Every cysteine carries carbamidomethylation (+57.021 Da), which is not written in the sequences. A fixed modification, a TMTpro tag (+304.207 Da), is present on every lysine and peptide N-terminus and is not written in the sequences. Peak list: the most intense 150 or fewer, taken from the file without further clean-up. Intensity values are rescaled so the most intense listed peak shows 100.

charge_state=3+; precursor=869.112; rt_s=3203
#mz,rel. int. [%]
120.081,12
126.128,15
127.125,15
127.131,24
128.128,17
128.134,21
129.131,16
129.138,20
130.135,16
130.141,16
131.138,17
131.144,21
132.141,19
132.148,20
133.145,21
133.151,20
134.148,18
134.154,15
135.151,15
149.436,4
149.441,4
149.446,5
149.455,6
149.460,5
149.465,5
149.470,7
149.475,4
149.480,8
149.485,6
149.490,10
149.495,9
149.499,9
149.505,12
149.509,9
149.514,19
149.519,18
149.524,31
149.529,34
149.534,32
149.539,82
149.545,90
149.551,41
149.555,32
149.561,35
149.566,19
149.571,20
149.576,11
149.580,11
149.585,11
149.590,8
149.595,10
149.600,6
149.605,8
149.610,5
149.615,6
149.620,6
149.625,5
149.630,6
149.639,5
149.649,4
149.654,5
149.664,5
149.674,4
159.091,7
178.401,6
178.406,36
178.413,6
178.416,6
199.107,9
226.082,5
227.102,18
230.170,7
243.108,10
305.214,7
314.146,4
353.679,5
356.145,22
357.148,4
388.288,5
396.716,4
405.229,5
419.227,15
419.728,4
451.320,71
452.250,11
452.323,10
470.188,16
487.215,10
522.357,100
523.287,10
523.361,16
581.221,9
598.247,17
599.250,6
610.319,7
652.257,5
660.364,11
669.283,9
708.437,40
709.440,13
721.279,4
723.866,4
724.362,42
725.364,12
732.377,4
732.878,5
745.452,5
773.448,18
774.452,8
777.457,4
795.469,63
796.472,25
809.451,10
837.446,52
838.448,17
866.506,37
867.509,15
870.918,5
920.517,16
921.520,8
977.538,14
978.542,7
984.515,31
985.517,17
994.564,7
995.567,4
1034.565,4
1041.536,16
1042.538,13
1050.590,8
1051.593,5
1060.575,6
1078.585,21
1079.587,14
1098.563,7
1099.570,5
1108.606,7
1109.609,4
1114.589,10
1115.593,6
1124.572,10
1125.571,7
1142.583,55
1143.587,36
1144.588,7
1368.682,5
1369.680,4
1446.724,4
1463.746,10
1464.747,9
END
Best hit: M[Oxidation]ASNIFGTPEENQASWAK (prob. 99%)
Intensity explained: 62%
Cleavages seen: 16 of 17
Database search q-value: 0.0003
Taxon: Homo sapiens
Peaks accounted for:
120.081: Imm-F
126.128: reporter ion
127.125: reporter ion
127.131: reporter ion
128.128: reporter ion
128.134: reporter ion
129.131: reporter ion
129.138: reporter ion
130.135: reporter ion
130.141: reporter ion
131.138: reporter ion
131.144: reporter ion
132.141: reporter ion
132.148: reporter ion
133.145: reporter ion
133.151: reporter ion
134.148: reporter ion
134.154: reporter ion
135.151: reporter ion
159.091: Imm-W
305.214: whole tag
314.146: int NQA
356.145: int PEE
357.148: int PEE iso1
419.227: int IFGT
451.320: y1
452.250: b1
452.323: y1 iso1
470.188: int PEEN
522.357: y2
523.287: b2
523.361: y2 iso1
598.247: int PEENQ
599.250: int PEENQ iso1
610.319: b3
660.364: b4-CH4SO
669.283: int PEENQA
708.437: y3
709.440: y3 iso1
723.866: y10-NH3 2+
724.362: b4
725.364: b4 iso1
732.377: y10 2+
732.878: y10 2+ iso1
773.448: b5-CH4SO
774.452: b5-CH4SO iso1
777.457: y4-H2O
795.469: y4
796.472: y4 iso1
809.451: a5
837.446: b5
838.448: b5 iso1
866.506: y5
867.509: y5 iso1
920.517: b6-CH4SO
921.520: b6-CH4SO iso1
977.538: y6-NH3
978.542: y6-NH3 iso1
984.515: b6
985.517: b6 iso1
994.564: y6
995.567: y6 iso1
1041.536: b7
1042.538: b7 iso1
1078.585: b8-CH4SO
1079.587: b8-CH4SO iso1
1108.606: y7
1109.609: y7 iso1
1114.589: a8
1115.593: a8 iso1
1124.572: b8-H2O
1125.571: b8-H2O iso1
1142.583: b8
1143.587: b8 iso1
1144.588: b8 iso2
1368.682: b10
1369.680: b10 iso1
1446.724: y10-NH3
1463.746: y10
1464.747: y10 iso1

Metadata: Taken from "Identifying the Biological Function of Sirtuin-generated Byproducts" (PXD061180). Origin (species): Homo sapiens. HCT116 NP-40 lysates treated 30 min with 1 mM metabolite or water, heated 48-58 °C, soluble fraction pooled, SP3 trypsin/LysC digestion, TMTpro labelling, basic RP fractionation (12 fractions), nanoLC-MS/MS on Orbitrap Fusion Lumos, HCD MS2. Recorded for this sample: strain: HCT116; material: cell lysate; extract: soluble fraction after 48-58 °C heat gradient; multiplexed treatments: water control, O-acetyl-ADP-ribose, ADP-ribose, nicotinamide, NAD, AMP (1 mM each). Proteins were subjected to digestion with trypsin. Fragmentation was carried out by HCD, with Orbitrap Fusion Lumos as the instrument.